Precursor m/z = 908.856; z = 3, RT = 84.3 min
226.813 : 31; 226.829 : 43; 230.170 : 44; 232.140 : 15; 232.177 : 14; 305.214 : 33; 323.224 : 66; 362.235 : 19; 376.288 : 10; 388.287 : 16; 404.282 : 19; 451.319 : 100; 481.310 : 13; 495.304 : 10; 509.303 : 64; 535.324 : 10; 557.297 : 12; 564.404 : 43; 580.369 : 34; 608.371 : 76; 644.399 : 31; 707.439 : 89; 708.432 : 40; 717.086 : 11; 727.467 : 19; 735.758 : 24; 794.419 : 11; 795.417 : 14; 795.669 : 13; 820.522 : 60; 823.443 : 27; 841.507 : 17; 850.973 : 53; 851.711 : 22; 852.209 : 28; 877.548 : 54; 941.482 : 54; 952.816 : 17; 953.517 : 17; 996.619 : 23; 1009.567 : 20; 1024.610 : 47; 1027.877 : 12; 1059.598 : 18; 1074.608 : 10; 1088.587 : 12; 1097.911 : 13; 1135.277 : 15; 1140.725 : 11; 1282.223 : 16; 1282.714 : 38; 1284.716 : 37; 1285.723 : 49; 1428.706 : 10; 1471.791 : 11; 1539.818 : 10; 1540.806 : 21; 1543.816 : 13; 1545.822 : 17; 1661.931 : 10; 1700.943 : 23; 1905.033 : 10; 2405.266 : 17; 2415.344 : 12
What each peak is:
451.319  y1 +K[TMTpro]
580.369  y2 +E
1140.725  y4 +K[TMTpro]Q
644.399  y5^2 +F
1700.943  y9
850.973  y9^2
1905.033  y11 +GF
1009.567  y12^2 +L
362.235  b1 +[TMTpro]-G
509.303  b2 +F
608.371  b3 +V
707.439  b4 +V
820.522  b5 +L
877.548  b6 +G
1024.610  b7 +F
481.310  a2
996.619  a7
708.432  FK[TMTpro]Q internal
305.214  cleaved tag
Shortlist:
#1 [TMTpro]-GFVVLGFPSNDFK[TMTpro]QEK[TMTpro] [0.99]
Chemical formula: C109[13C]21H201N23[15N]6O33
Backbone bonds with an ion: 11 of 15
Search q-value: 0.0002
Protein: Glutathione peroxidase (bsaA, Q6MLR0)
Species: Bdellovibrio bacteriovorus
Neutral mass: 2723.546 Da
Residues whose order the peaks leave open: P8-D11, K13-Q14

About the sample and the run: This one is from Bdellovibrio bacteriovorus HD100. Digestion was done with trypsin. The mass spectrometer used for acquisition was Orbitrap Fusion Lumos.